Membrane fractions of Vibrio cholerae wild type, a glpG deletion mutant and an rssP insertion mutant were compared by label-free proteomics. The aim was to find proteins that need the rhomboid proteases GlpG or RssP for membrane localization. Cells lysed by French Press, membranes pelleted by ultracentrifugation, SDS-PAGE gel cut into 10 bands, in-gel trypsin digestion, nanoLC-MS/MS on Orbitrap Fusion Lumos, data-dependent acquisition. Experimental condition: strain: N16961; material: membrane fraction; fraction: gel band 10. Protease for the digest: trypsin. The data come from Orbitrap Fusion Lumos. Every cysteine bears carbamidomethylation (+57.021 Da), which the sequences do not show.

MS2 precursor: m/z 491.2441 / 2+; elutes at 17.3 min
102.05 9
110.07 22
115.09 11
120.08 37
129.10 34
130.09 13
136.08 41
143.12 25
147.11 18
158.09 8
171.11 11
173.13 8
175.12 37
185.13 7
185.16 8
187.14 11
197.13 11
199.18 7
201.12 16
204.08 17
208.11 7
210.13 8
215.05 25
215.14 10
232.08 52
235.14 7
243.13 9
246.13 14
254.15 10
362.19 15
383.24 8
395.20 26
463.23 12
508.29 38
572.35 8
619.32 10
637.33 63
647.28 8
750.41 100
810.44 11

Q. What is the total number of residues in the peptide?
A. Peptide length = 8 residues.

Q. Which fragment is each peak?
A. 175.12 (y(1) +R) | 395.20 (y(3) +GY) | 508.29 (y(4) +I) | 637.33 (y(5) +E) | 750.41 (y(6) +I) | 232.08 (b(2) +AC) | 158.09 (y(1)-NH3) | 619.32 (y(5)-H2O) | 204.08 (a(2)) | 143.12 (internal IG-CO) | 171.11 (internal IG) | 215.14 (internal IE-CO) | 243.13 (internal IE) | 102.05 (imm(E)) | 136.08 (imm(Y))

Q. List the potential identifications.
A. ACIEIGYR - 99%

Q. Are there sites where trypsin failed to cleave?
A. No missed sites.